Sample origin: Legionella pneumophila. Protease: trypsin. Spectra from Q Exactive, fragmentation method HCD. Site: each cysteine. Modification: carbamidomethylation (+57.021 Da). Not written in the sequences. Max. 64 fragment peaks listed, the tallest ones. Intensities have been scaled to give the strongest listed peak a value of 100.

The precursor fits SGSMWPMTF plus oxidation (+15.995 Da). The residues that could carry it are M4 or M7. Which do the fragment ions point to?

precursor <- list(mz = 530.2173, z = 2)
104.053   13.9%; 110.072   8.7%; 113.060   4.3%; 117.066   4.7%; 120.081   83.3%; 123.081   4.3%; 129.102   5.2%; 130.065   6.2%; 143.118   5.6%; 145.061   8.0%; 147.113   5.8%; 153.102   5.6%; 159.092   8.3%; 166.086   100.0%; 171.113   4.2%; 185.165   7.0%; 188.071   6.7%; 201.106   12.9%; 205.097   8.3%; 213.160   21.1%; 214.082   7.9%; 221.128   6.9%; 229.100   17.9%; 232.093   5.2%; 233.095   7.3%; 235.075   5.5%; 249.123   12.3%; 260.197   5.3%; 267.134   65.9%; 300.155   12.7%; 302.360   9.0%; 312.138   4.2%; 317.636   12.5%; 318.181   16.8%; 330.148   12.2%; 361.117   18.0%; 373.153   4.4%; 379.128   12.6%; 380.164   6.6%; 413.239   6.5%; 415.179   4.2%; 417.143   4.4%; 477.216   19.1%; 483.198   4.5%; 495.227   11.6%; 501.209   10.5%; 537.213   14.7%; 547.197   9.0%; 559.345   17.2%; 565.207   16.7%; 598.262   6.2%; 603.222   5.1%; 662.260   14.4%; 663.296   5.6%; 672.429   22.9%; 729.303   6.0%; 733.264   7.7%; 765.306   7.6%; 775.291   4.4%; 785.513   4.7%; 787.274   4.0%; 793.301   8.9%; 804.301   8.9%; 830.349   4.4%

A fit to b4 at 379.128, b5 at 565.207 and b6 at 662.260 is obtained with M4 and not with M7. The residue carrying it is M4: SGSM[+15.9949]WPMTF.

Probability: 0.99
Peaks accounted for: imm M 104.053, a2 117.066, imm F 120.081, b2 145.061, imm W 159.092, y1 166.086, PM-CO internal 201.106, b3-H2O 214.082, PM internal 229.100, b3 232.093, MT internal 233.095, SM[+15.9949] internal 235.075, y2-H2O 249.123, y2 267.134, PMT-H2O internal 312.138, PMT internal 330.148, b4-H2O 361.117, b4 379.128, y3-H2O 380.164, WPM internal 415.179, y4-H2O 477.216, y4 495.227, b5-CH4SO 501.209, a5 537.213, b5-H2O 547.197, b5 565.207, b6-CH4SO 598.262, b6 662.260, y5-H2O 663.296, b7-CH4SO 729.303, a7 765.306, b7-H2O 775.291, b7 793.301, b8-CH4SO 830.349